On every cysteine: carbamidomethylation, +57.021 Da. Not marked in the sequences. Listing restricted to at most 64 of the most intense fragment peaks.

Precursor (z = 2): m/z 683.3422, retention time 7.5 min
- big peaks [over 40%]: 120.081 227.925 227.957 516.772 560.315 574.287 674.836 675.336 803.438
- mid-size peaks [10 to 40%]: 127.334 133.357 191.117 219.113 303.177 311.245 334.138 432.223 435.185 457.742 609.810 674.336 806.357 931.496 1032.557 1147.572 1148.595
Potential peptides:
  FADTQKDKEQR - very high
Precursor mass error: +1.0 ppm
Bond coverage: 9 of 10
Precursor neutral mass: 1364.670 Da
Stretches of unproven order: Q10-R11
Assigned peaks: imm(F) at 120.081; a(2) at 191.117; b(2) at 219.113; y(2) at 303.177; b(3) at 334.138; y(3) at 432.223; b(4) at 435.185; y(7)-NH3++ at 457.742; y(8)++ at 516.772; y(4) at 560.315; y(9)++ at 574.287; y(10)++ at 609.810; prec-H2O++ at 674.336; prec-NH3++ at 674.836; y(5) at 675.336; y(6) at 803.438; b(7) at 806.357; y(7) at 931.496; y(8) at 1032.557; y(9) at 1147.572

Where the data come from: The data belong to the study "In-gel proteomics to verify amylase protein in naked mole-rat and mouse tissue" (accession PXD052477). The study's record names Mus musculus and Heterocephalus glaber. Tissue homogenized in RIPA, SDS-PAGE, gel bands (22-65 kDa) excised, reduced, alkylated, trypsin digested, StageTip cleanup; nanoLC C18 on Orbitrap Exploris 480 with FAIMS (-40/-60 V), DDA top 12. The sample: extract: in-gel tryptic digest. Peptides were produced with trypsin as the protease. Instrument and fragmentation method: Orbitrap Exploris 480, HCD.